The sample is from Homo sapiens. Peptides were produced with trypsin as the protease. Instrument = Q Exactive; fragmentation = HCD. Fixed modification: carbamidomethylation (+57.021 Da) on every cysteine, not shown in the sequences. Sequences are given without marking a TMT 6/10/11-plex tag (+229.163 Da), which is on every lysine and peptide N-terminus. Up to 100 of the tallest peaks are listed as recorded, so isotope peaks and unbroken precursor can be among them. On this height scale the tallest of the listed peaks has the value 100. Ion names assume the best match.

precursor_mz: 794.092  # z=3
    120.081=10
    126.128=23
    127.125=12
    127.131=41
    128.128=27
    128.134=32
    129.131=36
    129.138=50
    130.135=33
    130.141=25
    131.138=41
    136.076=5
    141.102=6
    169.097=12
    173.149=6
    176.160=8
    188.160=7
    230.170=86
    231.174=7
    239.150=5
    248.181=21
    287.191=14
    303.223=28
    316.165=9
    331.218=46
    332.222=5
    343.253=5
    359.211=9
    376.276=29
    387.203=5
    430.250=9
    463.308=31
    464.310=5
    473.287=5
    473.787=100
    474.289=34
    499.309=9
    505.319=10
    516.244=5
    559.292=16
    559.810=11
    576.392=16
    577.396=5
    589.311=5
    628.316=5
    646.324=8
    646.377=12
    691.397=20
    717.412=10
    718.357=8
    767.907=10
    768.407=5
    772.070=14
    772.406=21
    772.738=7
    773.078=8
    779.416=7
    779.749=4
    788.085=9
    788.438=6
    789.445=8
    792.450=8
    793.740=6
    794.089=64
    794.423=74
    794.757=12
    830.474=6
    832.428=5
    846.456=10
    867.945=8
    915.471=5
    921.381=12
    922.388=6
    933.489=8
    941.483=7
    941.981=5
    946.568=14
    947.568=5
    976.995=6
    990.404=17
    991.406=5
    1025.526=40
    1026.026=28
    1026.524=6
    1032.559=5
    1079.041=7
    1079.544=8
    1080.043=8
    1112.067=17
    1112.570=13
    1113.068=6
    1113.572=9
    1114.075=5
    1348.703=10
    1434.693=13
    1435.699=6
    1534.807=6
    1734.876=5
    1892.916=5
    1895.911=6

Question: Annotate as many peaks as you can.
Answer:
ion	m/z
y5 2+	473.787
tag ion	230.170
parent 3+ M+1	794.423
parent 3+	794.089
reporter ion	129.138
b1	331.218
reporter ion	127.131
reporter ion	131.138
y16 2+	1025.526
reporter ion	129.131
y5 2+ M+1	474.289
reporter ion	130.135
reporter ion	128.134
y1	376.276
y16 2+ M+1	1026.026
a1	303.223
reporter ion	128.128
reporter ion	130.141
reporter ion	126.128
y3	691.397
y5	946.568
b12	1434.693
int. PA	169.097
reporter ion	127.125
b4	646.377
parent 3+ M+2	794.757
y7 2+	559.810
y9	1348.703
b5	717.412
y11 2+	767.907
b6	846.456
imm(F)	120.081
y2	505.319
parent-H2O 3+	788.085
int. PAF	316.165
b3	499.309
b7	933.489
y13 2+	867.945
y14 2+	941.483
tag ion M+1	231.174
y16 2+ M+2	1026.524
y11	1534.807
y4-NH3	830.474
b12 M+1	1435.699
int. PA-CO	141.102
y15 2+	976.995
int. PAFA	387.203
y13	1734.876
int. PAFAE	516.244
y5 M+1	947.568
y14 2+ M+1	941.981
b1 M+1	332.222
y12 2+	832.428
y11 2+ M+1	768.407
b8	1032.559
b7-H2O	915.471

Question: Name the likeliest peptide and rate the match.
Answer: TPAFAESVTEGDVRWEK - 99%